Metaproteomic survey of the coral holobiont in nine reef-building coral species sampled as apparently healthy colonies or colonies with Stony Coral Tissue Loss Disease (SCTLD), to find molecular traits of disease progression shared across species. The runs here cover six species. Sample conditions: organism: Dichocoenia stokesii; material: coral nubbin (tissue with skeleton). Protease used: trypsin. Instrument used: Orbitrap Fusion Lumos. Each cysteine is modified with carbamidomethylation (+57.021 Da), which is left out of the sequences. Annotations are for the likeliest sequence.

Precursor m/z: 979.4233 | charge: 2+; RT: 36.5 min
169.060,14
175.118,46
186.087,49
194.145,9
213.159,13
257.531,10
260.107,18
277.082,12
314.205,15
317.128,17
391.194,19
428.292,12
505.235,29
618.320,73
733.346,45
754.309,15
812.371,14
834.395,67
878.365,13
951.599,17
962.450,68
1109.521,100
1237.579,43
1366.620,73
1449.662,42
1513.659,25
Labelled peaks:
175.118,y1
391.194,y3
505.235,y4
618.320,y5
733.346,y6
834.395,y7
962.450,y8
1109.521,y9
1237.579,y10
1366.620,y11
1513.659,y12
186.087,b2
317.128,b3
1449.662,y12-CH4SO
878.365,y14-NH3 2+
169.060,b2-NH3
260.107,internal MQ
Candidate: ANMQM[+15.9949]EQFQTDLNSER
Probability: 0.99
Mods: oxidation on M5
Molecular formula: C78H124N24O31S2
Calculated mass: 1956.8306 Da
Mass error: +0.8 ppm
Matched intensity: 86%
Cleavages seen: 13 of 15
Residues whose order the peaks leave open: A1-N2, S14-E15